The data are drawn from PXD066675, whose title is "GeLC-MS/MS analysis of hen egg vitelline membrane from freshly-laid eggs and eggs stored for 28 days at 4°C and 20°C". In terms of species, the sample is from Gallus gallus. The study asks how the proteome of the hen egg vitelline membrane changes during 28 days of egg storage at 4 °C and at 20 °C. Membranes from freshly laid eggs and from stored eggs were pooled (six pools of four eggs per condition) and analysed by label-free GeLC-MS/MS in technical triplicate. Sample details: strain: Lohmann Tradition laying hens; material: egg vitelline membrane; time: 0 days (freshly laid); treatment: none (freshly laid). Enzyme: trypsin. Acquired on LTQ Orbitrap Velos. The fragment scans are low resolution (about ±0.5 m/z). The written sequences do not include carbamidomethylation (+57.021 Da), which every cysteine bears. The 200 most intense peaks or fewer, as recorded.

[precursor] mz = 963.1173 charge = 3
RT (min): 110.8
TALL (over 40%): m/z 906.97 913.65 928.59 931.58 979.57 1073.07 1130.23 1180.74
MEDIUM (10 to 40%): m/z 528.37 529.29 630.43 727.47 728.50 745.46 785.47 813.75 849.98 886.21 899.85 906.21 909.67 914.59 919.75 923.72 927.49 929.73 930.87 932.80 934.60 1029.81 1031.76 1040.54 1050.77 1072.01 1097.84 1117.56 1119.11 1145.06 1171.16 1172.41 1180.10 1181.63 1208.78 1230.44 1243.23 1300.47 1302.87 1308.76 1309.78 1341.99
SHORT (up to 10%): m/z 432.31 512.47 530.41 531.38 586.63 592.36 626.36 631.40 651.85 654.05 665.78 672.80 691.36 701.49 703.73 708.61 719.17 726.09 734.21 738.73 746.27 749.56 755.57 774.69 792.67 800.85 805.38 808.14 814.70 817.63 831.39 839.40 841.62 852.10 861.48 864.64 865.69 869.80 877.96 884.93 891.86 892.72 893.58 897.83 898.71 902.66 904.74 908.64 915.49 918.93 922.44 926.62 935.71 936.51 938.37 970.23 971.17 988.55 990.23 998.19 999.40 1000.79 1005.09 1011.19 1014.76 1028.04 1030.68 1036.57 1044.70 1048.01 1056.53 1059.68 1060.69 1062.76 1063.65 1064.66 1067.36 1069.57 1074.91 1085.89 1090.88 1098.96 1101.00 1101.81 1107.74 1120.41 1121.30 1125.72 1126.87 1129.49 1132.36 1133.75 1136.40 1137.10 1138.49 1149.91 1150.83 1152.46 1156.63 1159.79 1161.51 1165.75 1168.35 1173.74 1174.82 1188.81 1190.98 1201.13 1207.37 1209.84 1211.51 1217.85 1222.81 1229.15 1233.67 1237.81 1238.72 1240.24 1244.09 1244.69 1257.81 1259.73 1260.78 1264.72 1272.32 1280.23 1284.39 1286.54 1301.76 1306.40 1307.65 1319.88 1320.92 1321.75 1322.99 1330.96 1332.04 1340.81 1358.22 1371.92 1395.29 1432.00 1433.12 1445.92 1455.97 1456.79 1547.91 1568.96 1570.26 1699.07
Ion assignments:
m/z 432.31: y3+
m/z 529.29: y4+
m/z 530.41: y4+ 13C
m/z 630.43: y5+
m/z 631.40: y5+ 13C
m/z 745.46: y6+
m/z 746.27: y6+ 13C
m/z 813.75: b7+
m/z 814.70: b7+ 13C
m/z 913.65: b16++
m/z 928.59: b8+
m/z 929.73: b8+ 13C
m/z 931.58: y7+
m/z 1072.01: b18++
m/z 1171.16: b20-H2O++
m/z 1180.10: b20++
m/z 1308.76: b22++
m/z 1330.96: y22++
m/z 1340.81: b12+
m/z 1568.96: b14+
Interpretation: NICLAKLDPDSLDIEQMWDTPCPR - 99%
Mods: only the fixed ones | Chemical formula: C123H195N33O41S3 | Precursor mass error: -1.7 ppm | Bond coverage: 12 of 23 | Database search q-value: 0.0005 | Protein match: Olfactomedin-like protein 3 (OLFML3, Q25C36) | Protein's organism: Gallus gallus | Precursor neutral mass: 2886.330 Da | Residues whose order the peaks leave open: N1-I2, C3-L7, P9-L12, D13-I14, E15-Q16, P23-R24